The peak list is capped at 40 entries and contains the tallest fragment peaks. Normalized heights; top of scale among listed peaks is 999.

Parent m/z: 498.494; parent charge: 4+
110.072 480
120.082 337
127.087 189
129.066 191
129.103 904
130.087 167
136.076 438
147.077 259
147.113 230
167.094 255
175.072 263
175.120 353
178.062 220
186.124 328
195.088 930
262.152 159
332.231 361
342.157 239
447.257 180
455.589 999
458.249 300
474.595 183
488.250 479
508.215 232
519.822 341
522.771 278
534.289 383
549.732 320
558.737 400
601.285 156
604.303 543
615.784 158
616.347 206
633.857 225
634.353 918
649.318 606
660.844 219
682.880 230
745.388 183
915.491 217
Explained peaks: 110.072 = immonium H, 120.082 = immonium F, 129.103 = y(1)-H2O+, 130.087 = y(1)-NH3+, 136.076 = immonium Y, 147.113 = y(1)+, 167.094 = a(2)+, 195.088 = b(2)+, 332.231 = y(3)+, 342.157 = b(3)+, 447.257 = y(4)+, 508.215 = b(9)++, 534.289 = y(5)+, 549.732 = b(10)-H2O++, 558.737 = b(10)++, 649.318 = y(6)+
Likeliest peptide: GHFGC[+57.0215]VYHGTLLDSDGKK (99%)
Modified residues: carbamidomethylation on C5; Cleavages seen: 9 of 17

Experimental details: Species in the dataset: Mus musculus and Rattus norvegicus. Proteins were digested with trypsin. Peptides were fragmented with HCD.